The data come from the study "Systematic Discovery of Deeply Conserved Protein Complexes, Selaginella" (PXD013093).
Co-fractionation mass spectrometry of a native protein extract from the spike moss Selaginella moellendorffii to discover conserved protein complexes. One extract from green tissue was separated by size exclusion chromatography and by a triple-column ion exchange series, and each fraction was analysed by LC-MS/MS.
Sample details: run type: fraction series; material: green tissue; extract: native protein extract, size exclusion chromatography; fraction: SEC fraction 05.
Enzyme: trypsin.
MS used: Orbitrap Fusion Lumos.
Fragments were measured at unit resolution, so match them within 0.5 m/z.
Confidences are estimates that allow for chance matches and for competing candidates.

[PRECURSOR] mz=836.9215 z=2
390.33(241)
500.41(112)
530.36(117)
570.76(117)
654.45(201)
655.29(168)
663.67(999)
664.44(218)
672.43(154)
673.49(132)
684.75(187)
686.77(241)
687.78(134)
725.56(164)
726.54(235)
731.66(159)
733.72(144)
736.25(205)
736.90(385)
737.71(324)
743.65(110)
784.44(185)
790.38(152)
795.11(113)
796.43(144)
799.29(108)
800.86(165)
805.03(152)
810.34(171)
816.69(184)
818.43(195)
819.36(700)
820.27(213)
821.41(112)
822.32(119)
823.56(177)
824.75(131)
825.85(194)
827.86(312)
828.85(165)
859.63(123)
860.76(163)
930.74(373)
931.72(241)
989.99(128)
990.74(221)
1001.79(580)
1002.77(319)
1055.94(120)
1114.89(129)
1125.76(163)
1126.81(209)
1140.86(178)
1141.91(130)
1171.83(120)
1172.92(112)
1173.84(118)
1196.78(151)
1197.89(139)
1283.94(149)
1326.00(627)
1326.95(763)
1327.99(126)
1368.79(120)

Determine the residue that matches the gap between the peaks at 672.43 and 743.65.
Peak-to-peak difference 71.22; matches alanine (A), residue mass 71.04.

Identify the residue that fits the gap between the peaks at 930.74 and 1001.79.
Between the peaks lies a gap of 71.05, matching alanine (A), for which the residue mass is 71.04.

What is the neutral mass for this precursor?
That works out to 1671.828 Da: (m/z − 1.00728) × 2.

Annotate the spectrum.
y4 at 390.33, y7 +DLL at 731.66, y8 +Q at 859.63, y9 +A at 930.74, y10 +A at 1001.79, y11 +I at 1114.89, y12 +G at 1171.83, y14 +PG at 1326.00, y14++ at 663.67, y15++ +M(ox) at 736.90, b7 at 672.43, b8 +A at 743.65, b13 at 1283.94, b7-H2O at 654.45, b8-H2O at 725.56, parent-H2O++ at 827.86, y9 isotope at 931.72, y10 isotope at 1002.77, y12 isotope at 1172.92

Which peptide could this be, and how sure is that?
EAM(ox)PGGIAAQDLLGTGR
P(correct): 99%
Other possibilities: nothing close

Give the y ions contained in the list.
y4, y7, y8, y9, y10, y11, y12, y14 and y15.

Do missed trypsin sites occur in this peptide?
No.

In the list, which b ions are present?
b7, b8 and b13.

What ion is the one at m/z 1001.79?
m/z 1001.79: y10, the last 10 residues (AAQDLLGTGR), charge 1+.